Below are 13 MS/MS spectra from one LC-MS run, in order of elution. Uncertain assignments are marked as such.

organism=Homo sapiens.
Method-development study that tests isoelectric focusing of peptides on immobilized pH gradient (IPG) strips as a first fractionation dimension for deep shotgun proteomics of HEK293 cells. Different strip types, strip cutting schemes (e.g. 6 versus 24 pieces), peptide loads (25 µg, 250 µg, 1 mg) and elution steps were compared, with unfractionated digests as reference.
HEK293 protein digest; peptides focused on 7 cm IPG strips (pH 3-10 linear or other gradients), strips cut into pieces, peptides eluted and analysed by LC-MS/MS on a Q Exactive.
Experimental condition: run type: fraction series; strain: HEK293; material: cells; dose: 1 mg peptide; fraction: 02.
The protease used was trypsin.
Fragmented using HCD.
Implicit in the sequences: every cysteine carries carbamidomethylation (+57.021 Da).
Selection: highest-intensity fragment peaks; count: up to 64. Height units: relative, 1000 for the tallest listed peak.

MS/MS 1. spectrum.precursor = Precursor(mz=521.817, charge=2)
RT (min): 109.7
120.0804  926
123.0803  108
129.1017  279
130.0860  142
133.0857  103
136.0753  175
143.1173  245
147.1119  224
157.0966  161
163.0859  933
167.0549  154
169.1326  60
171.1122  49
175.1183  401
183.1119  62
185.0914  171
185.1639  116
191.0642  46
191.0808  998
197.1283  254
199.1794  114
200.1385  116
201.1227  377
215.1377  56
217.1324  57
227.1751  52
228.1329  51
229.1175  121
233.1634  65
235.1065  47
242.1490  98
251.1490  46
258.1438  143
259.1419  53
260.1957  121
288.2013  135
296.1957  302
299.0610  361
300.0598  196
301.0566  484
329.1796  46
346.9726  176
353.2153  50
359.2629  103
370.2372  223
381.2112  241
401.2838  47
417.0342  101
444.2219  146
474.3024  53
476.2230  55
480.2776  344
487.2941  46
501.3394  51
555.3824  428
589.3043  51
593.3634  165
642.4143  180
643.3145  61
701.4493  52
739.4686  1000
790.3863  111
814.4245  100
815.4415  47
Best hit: [+43.0058]-FLPSPVVIK (prob. 99%)
Modifications: carbamylation on the N-terminus | Monoisotopic mass: 1041.6223 Da | Protein: Cullin-3 (CUL3, Q13618) | Observed mass: 1041.619 Da | Residues whose order the peaks leave open: P5-V6
Fragment assignments: 739.4686 y7; 191.0808 b1; 163.0859 a1; 120.0804 immonium F; 555.3824 y5; 480.2776 PSPVV internal; 296.1957 PVV internal; 129.1017 y1-H2O; 197.1283 PV internal; 381.2112 PSPV internal; 147.1119 y1; 370.2372 y7++; 642.4143 y6; 185.0914 PS internal; 593.3634 PSPVVI internal; 157.0966 PS-CO internal; 130.0860 y1-NH3; 260.1957 y2; 359.2629 y3; 169.1326 PV-CO internal

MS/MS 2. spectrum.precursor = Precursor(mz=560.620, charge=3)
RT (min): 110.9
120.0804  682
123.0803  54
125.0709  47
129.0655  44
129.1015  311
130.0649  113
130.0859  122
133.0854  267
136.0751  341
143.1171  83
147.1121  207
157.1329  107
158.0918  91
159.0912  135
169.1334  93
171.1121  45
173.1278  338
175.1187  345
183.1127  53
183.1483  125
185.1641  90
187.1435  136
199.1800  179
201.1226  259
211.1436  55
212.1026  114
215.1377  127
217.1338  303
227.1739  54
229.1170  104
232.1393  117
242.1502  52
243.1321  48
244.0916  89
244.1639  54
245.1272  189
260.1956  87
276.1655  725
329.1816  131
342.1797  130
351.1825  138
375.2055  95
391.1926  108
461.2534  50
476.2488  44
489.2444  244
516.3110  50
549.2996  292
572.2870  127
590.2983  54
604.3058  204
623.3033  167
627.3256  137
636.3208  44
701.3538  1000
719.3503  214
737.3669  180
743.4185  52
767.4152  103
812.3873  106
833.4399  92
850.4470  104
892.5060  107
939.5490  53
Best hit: FPPFFTLQPNVDTR isolated at M+1 (prob. 85%)
Modifications: none | Monoisotopic mass: 1677.8515 Da | Protein: Vacuolar protein-sorting-associated protein 25 (VPS25, Q9BRG1) | Observed mass: 1678.838 Da (M+1 peak) | Residues whose order the peaks leave open: F1-P2, N10-V11
Fragment assignments: 701.3538 y6; 276.1655 y2; 120.0804 immonium F; 175.1187 y1; 217.1338 a2; 489.2444 b4; 719.3503 b6-H2O; 604.3058 y5; 245.1272 b2; 737.3669 b6; 351.1825 y6++; 187.1435 TL-CO internal; 342.1797 b3; 215.1377 TL internal; 212.1026 PN internal; 391.1926 y3; 812.3873 y7-NH3; 850.4470 b7; 158.0918 y1-NH3; 590.2983 PPFFT internal; 242.1502 LQ internal; 461.2534 a4; 636.3208 b5

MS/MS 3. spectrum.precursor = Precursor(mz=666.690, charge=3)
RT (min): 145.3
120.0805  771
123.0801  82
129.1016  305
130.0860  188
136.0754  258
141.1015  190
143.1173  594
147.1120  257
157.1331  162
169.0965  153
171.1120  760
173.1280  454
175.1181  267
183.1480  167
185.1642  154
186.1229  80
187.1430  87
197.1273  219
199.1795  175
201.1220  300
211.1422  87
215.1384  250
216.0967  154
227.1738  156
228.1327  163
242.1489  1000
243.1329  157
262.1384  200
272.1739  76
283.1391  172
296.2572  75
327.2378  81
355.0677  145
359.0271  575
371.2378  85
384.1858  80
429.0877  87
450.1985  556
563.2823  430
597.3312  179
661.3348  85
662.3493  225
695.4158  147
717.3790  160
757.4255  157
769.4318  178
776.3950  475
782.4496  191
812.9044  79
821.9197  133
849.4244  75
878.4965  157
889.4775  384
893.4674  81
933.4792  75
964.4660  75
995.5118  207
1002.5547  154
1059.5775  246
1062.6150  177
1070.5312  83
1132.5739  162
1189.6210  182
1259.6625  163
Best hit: GIALPANTAEGLLNVIGMDK isolated at M+1 (prob. 85%)
Modifications: none | Monoisotopic mass: 1996.0663 Da | Protein: Adenosine deaminase (ADA, P00813) | Observed mass: 1997.048 Da (M+1 peak) | Residues whose order the peaks leave open: G1-I2, P5-T8, A9-E10, G17-M18
Fragment assignments: 242.1489 b3; 171.1120 b2; 143.1173 a2; 450.1985 y4; 776.3950 y7; 563.2823 y5; 889.4775 y8; 129.1016 y1-H2O; 147.1120 y1; 1059.5775 y10; 662.3493 y6; 995.5118 b11; 262.1384 y2; 141.1015 PA-CO internal; 130.0860 y1-NH3; 199.1795 LL-CO internal; 283.1391 PAN internal; 183.1480 LP-CO internal; 1259.6625 y12; 228.1327 LN internal; 227.1738 LL internal; 1002.5547 y9; 216.0967 NT internal; 169.0965 PA internal; 821.9197 y16++; 211.1422 LP internal; 384.1858 PANT internal

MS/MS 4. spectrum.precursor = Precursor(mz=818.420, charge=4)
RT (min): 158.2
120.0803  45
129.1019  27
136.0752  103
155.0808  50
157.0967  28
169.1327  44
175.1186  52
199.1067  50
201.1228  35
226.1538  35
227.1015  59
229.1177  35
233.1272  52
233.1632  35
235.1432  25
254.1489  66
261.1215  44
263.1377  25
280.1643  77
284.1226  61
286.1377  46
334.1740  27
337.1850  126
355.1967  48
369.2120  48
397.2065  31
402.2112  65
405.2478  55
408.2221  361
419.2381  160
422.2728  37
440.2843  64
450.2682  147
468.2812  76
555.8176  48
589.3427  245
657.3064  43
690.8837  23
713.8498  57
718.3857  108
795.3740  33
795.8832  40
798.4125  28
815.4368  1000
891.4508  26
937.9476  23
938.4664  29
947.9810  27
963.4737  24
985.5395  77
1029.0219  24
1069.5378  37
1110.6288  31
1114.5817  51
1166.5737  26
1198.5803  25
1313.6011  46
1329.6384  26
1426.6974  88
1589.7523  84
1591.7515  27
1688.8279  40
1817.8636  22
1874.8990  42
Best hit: GPVTIPYPLFQ[+0.9840]SHVEDLYVEGLPEGIPFR (prob. 75%); else GPVTIPYPLFQSHVEDLYVEGLPEGIPFR isolated at M+1 (prob. 25%)
The extra dalton could be deamidation or an isotope peak.
Protein: General transcription factor II-I (GTF2I, P78347) | Observed mass: 3269.651 Da
Fragment assignments (best match): 815.4368 y7; 408.2221 y7++; 589.3427 y5; 419.2381 y3; 450.2682 b5-H2O; 337.1850 b4-H2O; 718.3857 y6; 136.0752 immonium Y; 985.5395 y9; 468.2812 b5; 254.1489 b3; 402.2112 y3-NH3; 440.2843 a5; 284.1226 PEG internal; 227.1015 PE internal; 233.1272 PY-CO internal; 175.1186 y1; 1114.5817 y10; 199.1067 PE-CO internal; 155.0808 b2; 355.1967 b4; 286.1377 VEG internal; 120.0803 immonium F; 261.1215 PY internal; 229.1177 VE internal; 226.1538 a3; 201.1228 VT internal; 397.2065 EGLP internal; 798.4125 y7-NH3; 947.9810 b17++; 263.1377 YV internal; 235.1432 YV-CO internal; 1029.0219 y18++

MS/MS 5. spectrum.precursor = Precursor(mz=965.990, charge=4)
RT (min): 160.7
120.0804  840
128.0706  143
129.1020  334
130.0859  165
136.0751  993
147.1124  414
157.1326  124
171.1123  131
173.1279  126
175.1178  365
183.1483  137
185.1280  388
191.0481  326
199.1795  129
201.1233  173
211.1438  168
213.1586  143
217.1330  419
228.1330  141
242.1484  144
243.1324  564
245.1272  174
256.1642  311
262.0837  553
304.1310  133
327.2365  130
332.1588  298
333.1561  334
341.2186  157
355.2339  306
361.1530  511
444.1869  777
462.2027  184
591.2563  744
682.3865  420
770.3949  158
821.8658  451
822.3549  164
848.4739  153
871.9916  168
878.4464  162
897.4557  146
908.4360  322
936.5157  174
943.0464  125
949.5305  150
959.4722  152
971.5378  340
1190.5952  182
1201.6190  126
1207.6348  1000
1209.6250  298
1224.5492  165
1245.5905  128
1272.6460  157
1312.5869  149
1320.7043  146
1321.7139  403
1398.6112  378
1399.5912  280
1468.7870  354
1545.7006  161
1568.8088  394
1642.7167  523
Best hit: LAAVVNNLNTGQVLHVVQALYPFSSSNDEELNFEK isolated at M+1 (prob. 90%)
Modifications: none | Monoisotopic mass: 3858.9428 Da | Protein: SH2/SH3 adapter protein NCK1 (NCK1, P16333) | Observed mass: 3859.931 Da (M+1 peak) | Residues whose order the peaks leave open: L1-A2, V5-N7, L8-V17, Q18-A19, L20-Y21, P22-F23, S26-D28, E29-E34
Fragment assignments: 136.0751 immonium Y; 120.0804 immonium F; 1642.7167 y14; 821.8658 y14++; 682.3865 b7; 147.1124 y1; 185.1280 b2; 1398.6112 y12; 971.5378 b19++; 129.1020 y1-H2O; 908.4360 y7; 256.1642 b3; 355.2339 b4; 332.1588 PFS internal; 871.9916 b17++; 1224.5492 y10; 130.0859 y1-NH3; 341.2186 QVL internal; 242.1484 AAV internal; 327.2365 a4; 157.1326 a2

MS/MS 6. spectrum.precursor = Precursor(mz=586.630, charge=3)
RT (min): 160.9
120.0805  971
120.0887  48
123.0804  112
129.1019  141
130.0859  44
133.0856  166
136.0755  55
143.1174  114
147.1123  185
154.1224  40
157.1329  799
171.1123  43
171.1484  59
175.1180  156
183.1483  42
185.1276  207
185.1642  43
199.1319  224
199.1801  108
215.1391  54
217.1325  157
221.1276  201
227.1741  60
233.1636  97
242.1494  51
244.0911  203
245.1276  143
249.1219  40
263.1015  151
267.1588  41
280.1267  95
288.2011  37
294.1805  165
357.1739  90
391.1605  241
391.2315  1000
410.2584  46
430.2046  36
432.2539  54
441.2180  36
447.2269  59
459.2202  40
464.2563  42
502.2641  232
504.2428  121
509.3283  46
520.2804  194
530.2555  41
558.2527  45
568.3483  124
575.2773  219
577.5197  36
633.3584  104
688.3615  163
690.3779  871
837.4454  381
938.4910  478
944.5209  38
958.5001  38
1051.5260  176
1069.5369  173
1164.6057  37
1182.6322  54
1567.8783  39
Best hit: AIFDQLMTFGIEPFK isolated at M+1 (prob. 90%)
Modifications: none | Monoisotopic mass: 1755.8906 Da | Protein: Condensin complex subunit 3 (NCAPG, Q9BPX3) | Observed mass: 1756.868 Da (M+1 peak) | Residues whose order the peaks leave open: A1-I2, F3-D4
Fragment assignments: 391.2315 y3; 120.0805 immonium F; 690.3779 y6; 157.1329 a2; 938.4910 y8; 837.4454 y7; 391.1605 FDQ internal; 502.2641 y4-H2O; 575.2773 b5; 185.1276 b2; 244.0911 DQ internal; 221.1276 TF-CO internal; 520.2804 y4; 147.1123 y1; 1051.5260 y9-H2O; 1069.5369 y9; 294.1805 y2; 688.3615 b6; 217.1325 PF-CO internal; 263.1015 FD internal; 245.1276 PF internal; 129.1019 y1-H2O; 504.2428 IFDQ internal; 143.1174 GI-CO internal; 633.3584 y5; 357.1739 DQL internal; 447.2269 b4; 1182.6322 y10; 242.1494 QL internal; 558.2527 b5-NH3; 130.0859 y1-NH3; 171.1123 GI internal; 249.1219 TF internal; 1164.6057 y10-H2O

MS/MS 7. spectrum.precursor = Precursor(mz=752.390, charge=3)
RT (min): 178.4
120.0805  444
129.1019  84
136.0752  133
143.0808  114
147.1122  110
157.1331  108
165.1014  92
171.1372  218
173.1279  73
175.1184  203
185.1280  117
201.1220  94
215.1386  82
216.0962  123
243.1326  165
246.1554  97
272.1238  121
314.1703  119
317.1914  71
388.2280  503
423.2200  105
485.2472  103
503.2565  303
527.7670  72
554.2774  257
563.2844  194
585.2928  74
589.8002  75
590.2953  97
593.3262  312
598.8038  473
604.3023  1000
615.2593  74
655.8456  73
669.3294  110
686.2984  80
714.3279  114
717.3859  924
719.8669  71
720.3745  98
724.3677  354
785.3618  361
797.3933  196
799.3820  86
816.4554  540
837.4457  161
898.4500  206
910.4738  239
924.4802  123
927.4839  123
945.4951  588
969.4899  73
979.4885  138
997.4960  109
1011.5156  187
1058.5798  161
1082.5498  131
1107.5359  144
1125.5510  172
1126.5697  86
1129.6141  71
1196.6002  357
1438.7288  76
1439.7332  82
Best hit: AAELFHQLSQALEVLTDAAAR isolated at M+1 (prob. 90%)
Modifications: none | Monoisotopic mass: 2253.1753 Da | Protein: DnaJ homolog subfamily C member 17 (DNAJC17, Q9NVM6) | Observed mass: 2254.148 Da (M+1 peak) | Residues whose order the peaks leave open: L4-H6
Fragment assignments: 604.3023 y6; 717.3859 y7; 945.4951 y9; 816.4554 y8; 388.2280 y4; 598.8038 b11++; 120.0805 immonium F; 1196.6002 b11; 503.2565 y5; 554.2774 b10-H2O++; 910.4738 b8; 175.1184 y1; 797.3933 b7; 563.2844 b10++; 243.1326 EL internal; 1058.5798 y10; 979.4885 b9-H2O; 216.0962 SQ internal; 927.4839 y9-H2O; 272.1238 b3; 314.1703 AEL internal; 185.1280 AL internal; 143.0808 b2; 669.3294 b6; 997.4960 b9; 157.1331 AL-CO internal; 485.2472 y5-H2O; 720.3745 b13++ iso1; 246.1554 y2; 590.2953 b11-NH3++; 201.1220 LS internal; 1439.7332 b13 iso1; 215.1386 LT internal; 1438.7288 b13; 589.8002 b11-H2O++; 173.1279 LS-CO internal; 969.4899 b18++; 719.8669 b13++; 1129.6141 y11; 317.1914 y3

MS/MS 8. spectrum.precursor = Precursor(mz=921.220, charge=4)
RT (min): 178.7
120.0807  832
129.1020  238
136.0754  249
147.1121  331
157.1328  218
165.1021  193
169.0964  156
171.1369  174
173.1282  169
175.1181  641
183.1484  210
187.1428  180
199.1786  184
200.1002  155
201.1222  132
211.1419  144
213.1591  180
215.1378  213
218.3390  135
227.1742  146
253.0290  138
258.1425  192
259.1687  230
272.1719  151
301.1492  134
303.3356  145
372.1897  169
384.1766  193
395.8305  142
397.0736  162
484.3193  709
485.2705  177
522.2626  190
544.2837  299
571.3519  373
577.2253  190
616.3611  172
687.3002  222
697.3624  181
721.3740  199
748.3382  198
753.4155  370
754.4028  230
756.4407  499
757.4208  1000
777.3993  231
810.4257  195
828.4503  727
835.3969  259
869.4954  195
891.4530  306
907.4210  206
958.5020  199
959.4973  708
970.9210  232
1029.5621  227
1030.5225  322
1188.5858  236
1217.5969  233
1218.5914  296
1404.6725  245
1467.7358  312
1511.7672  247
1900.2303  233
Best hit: AQAALQAVNSVQSGNLALAASAAAVDAGMAMAGQ[+0.9840]SPVLR (prob. 90%)
Modifications: deamidation on Q34 | Monoisotopic mass: 3680.8614 Da | Protein: Polypyrimidine tract-binding protein 1 (PTBP1, P26599) | Observed mass: 3680.851 Da | Residues whose order the peaks leave open: A1-Q2, A3-V8, N9-V25, D26-A27, G28-M29, G33-Q34, P36-L38
Fragment assignments: 757.4208 y7; 828.4503 y8; 484.3193 y4; 959.4973 y9; 175.1181 y1; 571.3519 y5; 753.4155 b8; 1030.5225 y10; 1218.5914 y12; 1404.6725 y14; 810.4257 y8-H2O; 200.1002 b2; 301.1492 VNS internal

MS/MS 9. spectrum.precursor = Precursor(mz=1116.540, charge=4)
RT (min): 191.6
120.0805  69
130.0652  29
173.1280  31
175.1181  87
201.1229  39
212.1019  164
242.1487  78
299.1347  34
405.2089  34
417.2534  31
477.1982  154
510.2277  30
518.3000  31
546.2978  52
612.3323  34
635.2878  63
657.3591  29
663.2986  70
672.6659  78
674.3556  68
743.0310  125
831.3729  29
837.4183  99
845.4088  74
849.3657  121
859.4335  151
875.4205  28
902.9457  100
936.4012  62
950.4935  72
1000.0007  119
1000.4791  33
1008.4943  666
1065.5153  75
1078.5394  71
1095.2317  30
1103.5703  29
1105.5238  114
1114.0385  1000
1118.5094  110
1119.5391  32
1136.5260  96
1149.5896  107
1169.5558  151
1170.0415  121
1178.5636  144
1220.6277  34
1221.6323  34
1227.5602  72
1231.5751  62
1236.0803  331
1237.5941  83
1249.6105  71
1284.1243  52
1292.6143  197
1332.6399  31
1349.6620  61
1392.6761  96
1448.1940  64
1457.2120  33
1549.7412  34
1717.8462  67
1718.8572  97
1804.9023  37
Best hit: WSPTYDVSSILTSIQ[+0.9840]SLLDEPNPNSPANSQAAQLYQENKR (prob. 60%); else WSPTYDVSSILTSIQSLLDEPNPNSPANSQAAQLYQENKR isolated at M+1 (prob. 35%)
The extra dalton could be deamidation or an isotope peak.
Observed mass: 4462.131 Da
Fragment assignments (best match): 1114.0385 y20++; 1008.4943 y18++; 1236.0803 y22++; 1292.6143 y23++; 212.1019 PN internal; 477.1982 PTYD internal; 859.4335 y15++; 1169.5558 y21-H2O++; 1178.5636 y21++; 743.0310 y20+++; 849.3657 b7; 1170.0415 y21-NH3++; 1000.0007 y18-NH3++; 1105.5238 y20-NH3++; 1118.5094 b10-H2O; 1149.5896 y9; 902.9457 y16++; 837.4183 y6; 1718.8572 y15 iso1; 1136.5260 b10; 1392.6761 y25++; 175.1181 y1; 672.6659 y18+++; 242.1487 QL internal; 1065.5153 y19++; 950.4935 y7; 1227.5602 y22-NH3++; 1249.6105 b11; 663.2986 PTYDVS internal; 674.3556 y5; 1717.8462 y15; 1448.1940 y26-H2O++; 635.2878 b5; 936.4012 b8; 1231.5751 b11-H2O; 546.2978 y4; 1284.1243 y23-NH3++; 201.1229 SI internal; 1804.9023 y16; 1221.6323 y10 iso1; 299.1347 PNS internal; 1549.7412 y13; 405.2089 QLY internal; 1220.6277 y10; 1457.2120 y26++; 1332.6399 b12-H2O; 173.1280 SI-CO internal; 417.2534 y3; 510.2277 PNPNS internal; 831.3729 b7-H2O

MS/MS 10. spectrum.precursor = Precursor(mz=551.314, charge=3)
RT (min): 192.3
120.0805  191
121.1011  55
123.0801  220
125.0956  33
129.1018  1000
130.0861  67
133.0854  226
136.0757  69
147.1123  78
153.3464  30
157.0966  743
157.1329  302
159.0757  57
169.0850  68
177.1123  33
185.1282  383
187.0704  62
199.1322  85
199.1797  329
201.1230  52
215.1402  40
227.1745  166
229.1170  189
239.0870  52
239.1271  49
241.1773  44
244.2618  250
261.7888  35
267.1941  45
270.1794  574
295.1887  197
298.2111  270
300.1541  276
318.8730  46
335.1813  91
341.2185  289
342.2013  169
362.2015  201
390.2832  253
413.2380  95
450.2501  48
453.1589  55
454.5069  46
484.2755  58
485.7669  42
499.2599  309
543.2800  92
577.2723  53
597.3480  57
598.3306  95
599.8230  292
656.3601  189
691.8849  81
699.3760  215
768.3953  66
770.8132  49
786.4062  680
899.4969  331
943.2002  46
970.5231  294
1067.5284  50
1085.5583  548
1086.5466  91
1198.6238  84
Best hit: [+43.0058]-ILALLDALSTVHSQK (prob. 99%)
Modifications: carbamylation on the N-terminus | Monoisotopic mass: 1650.9305 Da | Protein: Ribosome biogenesis protein BMS1 homolog (BMS1, Q14692) | Observed mass: 1650.920 Da | Residues whose order the peaks leave open: S13-Q14
Fragment assignments: 129.1018 a1; 157.0966 b1; 786.4062 y7; 270.1794 b2; 1085.5583 y10; 185.1282 LA internal; 899.4969 y8; 199.1797 LL-CO internal; 499.2599 y4; 157.1329 LA-CO internal; 970.5231 y9; 599.8230 y11++; 341.2185 b3; 300.1541 LDA internal; 298.2111 LAL internal; 699.3760 y6; 362.2015 y3; 229.1170 LD internal; 656.3601 y12++; 342.2013 LLD internal; 227.1745 LL internal; 413.2380 ALLD internal; 598.3306 y5; 543.2800 y10++; 1198.6238 y11; 691.8849 y13++; 147.1123 y1; 130.0861 y1-NH3; 768.3953 y7-H2O; 187.0704 DA internal; 159.0757 DA-CO internal; 201.1230 LS internal; 450.2501 y8++; 485.7669 y9++

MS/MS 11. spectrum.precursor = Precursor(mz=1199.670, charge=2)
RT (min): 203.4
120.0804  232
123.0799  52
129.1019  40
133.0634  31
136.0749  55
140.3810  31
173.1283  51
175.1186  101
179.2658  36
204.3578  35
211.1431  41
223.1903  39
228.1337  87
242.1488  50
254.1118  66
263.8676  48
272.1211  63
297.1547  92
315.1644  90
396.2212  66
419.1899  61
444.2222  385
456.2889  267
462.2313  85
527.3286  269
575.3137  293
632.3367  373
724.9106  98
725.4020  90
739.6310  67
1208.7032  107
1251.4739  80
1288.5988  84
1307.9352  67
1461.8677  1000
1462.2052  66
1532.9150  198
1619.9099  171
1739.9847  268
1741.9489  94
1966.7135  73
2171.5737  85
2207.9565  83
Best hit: [+43.0058]-ALSFLGFSAPTPIQALTLAPAIR (prob. 90%)
Modifications: carbamylation on the N-terminus | Monoisotopic mass: 2397.3420 Da | Protein: ATP-dependent RNA helicase DDX24 (DDX24, Q9GZR7) | Observed mass: 2397.325 Da | Residues whose order the peaks leave open: A1-L2, P10-L18, P20-I22
Fragment assignments: 1461.8677 y14; 444.2222 b4-H2O; 632.3367 b6; 575.3137 b5; 527.3286 y5; 456.2889 y4; 120.0804 immonium F; 1532.9150 y15; 1619.9099 y16; 175.1186 y1; 297.1547 b3-H2O; 315.1644 b3; 228.1337 b2; 462.2313 b4; 242.1488 IQ internal; 211.1431 PI internal

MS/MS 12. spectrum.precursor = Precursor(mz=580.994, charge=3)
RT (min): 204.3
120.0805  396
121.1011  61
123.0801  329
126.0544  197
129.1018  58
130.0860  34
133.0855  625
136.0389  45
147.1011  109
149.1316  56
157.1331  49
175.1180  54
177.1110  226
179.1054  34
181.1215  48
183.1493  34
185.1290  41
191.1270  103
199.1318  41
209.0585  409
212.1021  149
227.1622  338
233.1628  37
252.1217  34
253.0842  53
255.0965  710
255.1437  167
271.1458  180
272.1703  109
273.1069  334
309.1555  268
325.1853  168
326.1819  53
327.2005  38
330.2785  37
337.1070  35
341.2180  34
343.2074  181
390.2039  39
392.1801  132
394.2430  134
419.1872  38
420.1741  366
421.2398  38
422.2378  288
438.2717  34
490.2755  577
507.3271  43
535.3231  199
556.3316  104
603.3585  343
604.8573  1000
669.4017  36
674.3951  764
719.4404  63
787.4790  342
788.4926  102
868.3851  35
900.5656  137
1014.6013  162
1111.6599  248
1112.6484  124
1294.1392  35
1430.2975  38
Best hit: [+43.0058]-TQFLPPNLLALFAPR (prob. 99%)
Modifications: carbamylation on the N-terminus | Monoisotopic mass: 1739.9723 Da | Protein: U1 small nuclear ribonucleoprotein 70 kDa (SNRNP70, P08621) | Observed mass: 1739.960 Da | Residues whose order the peaks leave open: T1-L4
Fragment assignments: 604.8573 y11++; 674.3951 y6; 490.2755 y4; 120.0805 immonium F; 603.3585 y5; 787.4790 y7; 422.2378 LPPN internal; 309.1555 PPN internal; 1111.6599 y10; 535.3231 PPNLL internal; 343.2074 y3; 325.1853 PNL internal; 255.1437 y2-NH3; 1014.6013 y9; 212.1021 PN internal; 900.5656 y8; 394.2430 y7++; 272.1703 y2; 556.3316 y10++; 175.1180 y1; 326.1819 y3-NH3; 157.1331 LA-CO internal; 185.1290 LA internal; 341.2180 NLL internal; 438.2717 PNLL internal

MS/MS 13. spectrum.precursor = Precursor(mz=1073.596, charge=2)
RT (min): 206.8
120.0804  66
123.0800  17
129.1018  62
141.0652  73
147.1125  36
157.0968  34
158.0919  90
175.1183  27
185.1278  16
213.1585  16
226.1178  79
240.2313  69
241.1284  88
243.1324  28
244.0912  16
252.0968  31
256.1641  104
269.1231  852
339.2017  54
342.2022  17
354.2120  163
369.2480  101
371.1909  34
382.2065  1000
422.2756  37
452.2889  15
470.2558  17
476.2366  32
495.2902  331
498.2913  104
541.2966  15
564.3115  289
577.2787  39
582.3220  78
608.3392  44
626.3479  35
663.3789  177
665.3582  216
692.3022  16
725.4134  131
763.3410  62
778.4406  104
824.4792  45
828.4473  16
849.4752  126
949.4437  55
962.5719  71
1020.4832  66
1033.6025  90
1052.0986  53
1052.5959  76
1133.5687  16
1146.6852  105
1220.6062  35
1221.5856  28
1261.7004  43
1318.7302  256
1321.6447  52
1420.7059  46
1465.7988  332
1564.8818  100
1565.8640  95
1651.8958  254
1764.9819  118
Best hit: [+43.0058]-PQILSVFGDIALAIGGEFKK (prob. 99%)
Modifications: carbamylation on the N-terminus | Monoisotopic mass: 2145.1834 Da | Protein: Importin subunit beta-1 (KPNB1, Q14974) | Observed mass: 2145.177 Da | Residues whose order the peaks leave open: G16-E17, F18-K19
Fragment assignments: 382.2065 b3; 269.1231 b2; 1465.7988 y14; 495.2902 b4; 564.3115 b5-H2O; 1318.7302 y13; 1651.8958 y16; 665.3582 y6; 663.3789 b6-H2O; 354.2120 a3; 849.4752 y8; 1764.9819 y17; 1146.6852 y11; 778.4406 y7; 256.1641 ALA internal; 369.2480 IALA internal; 1564.8818 y15; 1033.6025 y10; 241.1284 a2; 582.3220 b5; 141.0652 b1; 962.5719 y9; 120.0804 immonium F; 129.1018 y1-H2O; 608.3392 y5; 1261.7004 y12; 422.2756 y3; 147.1125 y1; 252.0968 b2-NH3; 828.4473 b7; 185.1278 IA internal; 244.0912 GGE internal